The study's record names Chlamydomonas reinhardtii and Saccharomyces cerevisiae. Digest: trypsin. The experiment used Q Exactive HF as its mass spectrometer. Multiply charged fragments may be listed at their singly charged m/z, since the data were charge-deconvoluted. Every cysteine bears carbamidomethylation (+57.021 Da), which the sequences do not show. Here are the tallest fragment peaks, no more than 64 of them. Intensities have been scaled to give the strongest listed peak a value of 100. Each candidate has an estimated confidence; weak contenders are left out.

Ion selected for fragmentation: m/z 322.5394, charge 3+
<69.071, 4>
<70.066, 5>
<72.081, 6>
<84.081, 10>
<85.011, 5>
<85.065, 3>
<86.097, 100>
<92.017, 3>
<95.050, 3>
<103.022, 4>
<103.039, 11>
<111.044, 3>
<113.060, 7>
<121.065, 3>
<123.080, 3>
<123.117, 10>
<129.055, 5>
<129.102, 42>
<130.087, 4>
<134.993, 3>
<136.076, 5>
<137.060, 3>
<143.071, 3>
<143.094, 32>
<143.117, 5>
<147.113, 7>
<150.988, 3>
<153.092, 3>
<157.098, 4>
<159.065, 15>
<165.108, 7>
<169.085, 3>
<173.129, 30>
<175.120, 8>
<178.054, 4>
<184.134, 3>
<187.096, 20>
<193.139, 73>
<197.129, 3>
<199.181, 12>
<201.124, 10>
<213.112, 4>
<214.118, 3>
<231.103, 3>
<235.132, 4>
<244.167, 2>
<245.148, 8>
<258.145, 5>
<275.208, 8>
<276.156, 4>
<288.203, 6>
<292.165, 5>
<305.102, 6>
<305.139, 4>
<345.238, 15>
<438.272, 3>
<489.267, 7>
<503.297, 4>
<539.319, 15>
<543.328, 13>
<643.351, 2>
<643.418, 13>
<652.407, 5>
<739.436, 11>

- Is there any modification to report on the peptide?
  No, nothing to report.

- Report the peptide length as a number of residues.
  Peptide length = 8 residues.

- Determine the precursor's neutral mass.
  Neutral mass = 3 × (m/z − 1.00728) = 964.596 Da.

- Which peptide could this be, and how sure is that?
  IISLTYKK
P(correct): 99%

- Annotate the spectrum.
  84.081 imm(K-NH3); 86.097 imm(L/I); 129.102 y1-H2O; 130.087 y1-NH3; 136.076 imm(Y); 147.113 y1; 199.181 a2; 275.208 y2; 438.272 y3; 539.319 y4; 652.407 y5; 739.436 y6

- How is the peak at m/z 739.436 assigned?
  That's y6 at m/z 739.436, in other words the last 6 residues (SLTYKK), charge 1+.

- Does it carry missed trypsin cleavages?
  Yes; the enzyme missed 1, after K7.

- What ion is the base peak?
  Peak m/z 86.097 -> imm(L/I): the immonium ion of leucine or isoleucine.

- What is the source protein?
  26S proteasome regulatory subunit RPN3 (RPN3, P40016, Saccharomyces cerevisiae), residues 394 to 401.